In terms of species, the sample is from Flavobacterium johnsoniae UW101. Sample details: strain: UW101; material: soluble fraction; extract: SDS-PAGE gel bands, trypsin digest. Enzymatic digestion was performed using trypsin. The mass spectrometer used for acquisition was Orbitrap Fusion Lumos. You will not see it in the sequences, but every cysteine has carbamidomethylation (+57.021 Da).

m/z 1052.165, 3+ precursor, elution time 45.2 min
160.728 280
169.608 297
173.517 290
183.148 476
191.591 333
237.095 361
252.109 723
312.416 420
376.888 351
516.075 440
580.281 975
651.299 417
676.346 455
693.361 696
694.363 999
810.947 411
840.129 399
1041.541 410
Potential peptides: {"NHTNILPILDENNNYIGYYEIEDIM(ox)K": 0.60}
Observed mass: 3153.473 Da
Peak assignments:
252.11 → b(2)
580.28 → b(5)
651.30 → y(5)
676.35 → b(6)-NH3
693.36 → b(6)